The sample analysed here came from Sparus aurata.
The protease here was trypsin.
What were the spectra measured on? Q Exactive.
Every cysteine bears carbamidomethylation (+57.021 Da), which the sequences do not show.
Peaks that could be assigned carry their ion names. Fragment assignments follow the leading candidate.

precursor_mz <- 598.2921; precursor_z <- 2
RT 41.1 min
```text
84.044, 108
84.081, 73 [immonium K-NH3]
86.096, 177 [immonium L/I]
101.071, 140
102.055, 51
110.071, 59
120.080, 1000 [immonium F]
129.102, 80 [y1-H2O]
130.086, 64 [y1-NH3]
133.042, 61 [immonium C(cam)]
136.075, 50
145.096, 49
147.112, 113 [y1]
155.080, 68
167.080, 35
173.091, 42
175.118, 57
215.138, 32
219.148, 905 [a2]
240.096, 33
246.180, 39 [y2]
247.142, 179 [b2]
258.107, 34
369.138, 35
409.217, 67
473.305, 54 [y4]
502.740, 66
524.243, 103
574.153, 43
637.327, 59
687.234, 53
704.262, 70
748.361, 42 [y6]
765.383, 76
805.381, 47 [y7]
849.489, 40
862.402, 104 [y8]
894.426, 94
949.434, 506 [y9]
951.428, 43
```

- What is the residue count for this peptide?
  Number of residues: 11.

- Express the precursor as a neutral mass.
  The calculation (m/z − 1.00728) × 2 returns 1194.570 Da.

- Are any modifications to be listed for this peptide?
  No, there is none to report.

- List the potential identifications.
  {"FVSGGCDNLVK": "high"}

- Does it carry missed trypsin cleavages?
  There are none.